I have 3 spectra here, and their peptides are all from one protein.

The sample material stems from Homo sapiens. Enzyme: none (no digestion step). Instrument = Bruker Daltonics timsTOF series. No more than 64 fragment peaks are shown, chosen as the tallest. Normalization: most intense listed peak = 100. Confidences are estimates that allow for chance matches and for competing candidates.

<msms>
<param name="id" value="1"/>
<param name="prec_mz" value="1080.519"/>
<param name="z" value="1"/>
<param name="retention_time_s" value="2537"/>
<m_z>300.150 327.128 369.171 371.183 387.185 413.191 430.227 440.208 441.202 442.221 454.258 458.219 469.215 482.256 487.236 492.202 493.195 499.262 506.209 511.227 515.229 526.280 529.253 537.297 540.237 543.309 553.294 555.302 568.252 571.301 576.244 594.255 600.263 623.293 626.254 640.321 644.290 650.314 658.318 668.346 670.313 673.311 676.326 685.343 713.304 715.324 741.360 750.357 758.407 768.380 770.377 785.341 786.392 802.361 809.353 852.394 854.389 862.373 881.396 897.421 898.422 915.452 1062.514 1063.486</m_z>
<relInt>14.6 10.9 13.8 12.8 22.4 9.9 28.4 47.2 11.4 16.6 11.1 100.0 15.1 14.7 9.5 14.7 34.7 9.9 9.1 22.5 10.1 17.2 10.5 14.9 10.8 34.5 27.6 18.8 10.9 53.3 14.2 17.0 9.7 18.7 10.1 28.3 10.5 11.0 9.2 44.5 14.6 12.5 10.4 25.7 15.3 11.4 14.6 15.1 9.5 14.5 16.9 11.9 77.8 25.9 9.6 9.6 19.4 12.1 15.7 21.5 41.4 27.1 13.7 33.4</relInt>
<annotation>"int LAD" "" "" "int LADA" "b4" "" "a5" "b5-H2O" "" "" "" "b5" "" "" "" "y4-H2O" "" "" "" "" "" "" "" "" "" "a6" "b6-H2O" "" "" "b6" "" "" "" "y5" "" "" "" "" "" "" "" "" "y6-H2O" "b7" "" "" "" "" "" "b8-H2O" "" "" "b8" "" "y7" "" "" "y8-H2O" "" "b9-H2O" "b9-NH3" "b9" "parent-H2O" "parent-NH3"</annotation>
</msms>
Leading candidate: SLADAINTEF (99%)

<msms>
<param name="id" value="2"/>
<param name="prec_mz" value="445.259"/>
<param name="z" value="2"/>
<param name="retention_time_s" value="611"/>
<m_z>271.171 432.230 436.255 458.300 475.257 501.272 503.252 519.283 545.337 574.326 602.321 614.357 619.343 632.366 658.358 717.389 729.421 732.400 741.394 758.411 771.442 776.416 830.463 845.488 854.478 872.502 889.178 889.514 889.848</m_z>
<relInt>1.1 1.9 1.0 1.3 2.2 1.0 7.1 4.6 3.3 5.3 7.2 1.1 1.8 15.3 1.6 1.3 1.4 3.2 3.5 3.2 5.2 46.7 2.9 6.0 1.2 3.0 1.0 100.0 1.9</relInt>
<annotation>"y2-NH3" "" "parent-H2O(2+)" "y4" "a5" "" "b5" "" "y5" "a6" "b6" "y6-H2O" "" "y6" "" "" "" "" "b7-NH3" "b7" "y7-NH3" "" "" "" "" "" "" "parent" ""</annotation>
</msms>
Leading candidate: TRSSAVRL (99%)

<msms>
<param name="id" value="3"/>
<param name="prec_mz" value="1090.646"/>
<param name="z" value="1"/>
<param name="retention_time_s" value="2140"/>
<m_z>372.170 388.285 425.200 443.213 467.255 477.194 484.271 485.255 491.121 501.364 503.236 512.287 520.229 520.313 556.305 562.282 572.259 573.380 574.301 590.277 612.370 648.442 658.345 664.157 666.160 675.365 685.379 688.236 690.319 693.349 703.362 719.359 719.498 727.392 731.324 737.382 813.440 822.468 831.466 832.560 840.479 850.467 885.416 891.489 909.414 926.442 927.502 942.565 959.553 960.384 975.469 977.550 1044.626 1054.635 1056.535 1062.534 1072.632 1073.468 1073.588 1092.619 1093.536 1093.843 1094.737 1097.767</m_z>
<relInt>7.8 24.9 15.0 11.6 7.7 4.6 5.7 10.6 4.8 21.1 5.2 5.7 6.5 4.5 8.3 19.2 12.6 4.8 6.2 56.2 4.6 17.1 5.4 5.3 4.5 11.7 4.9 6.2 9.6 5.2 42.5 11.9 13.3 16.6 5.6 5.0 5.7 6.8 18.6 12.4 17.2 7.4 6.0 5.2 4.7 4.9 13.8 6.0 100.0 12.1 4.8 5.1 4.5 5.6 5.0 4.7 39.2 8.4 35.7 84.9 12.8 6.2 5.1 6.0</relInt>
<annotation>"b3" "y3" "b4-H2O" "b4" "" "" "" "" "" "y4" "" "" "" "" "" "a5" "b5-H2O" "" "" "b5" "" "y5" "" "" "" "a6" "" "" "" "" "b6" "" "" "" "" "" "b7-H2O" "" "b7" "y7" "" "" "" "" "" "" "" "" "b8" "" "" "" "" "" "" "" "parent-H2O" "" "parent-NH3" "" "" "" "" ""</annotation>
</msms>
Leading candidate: EEIAFLKKL (99%)

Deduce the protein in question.
Vimentin (VIM, P08670).

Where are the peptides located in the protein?
TRSSAVRL (63-70), SLADAINTEF (87-96), EEIAFLKKL (229-237).

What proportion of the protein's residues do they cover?
Coverage 6% (27/466 residues).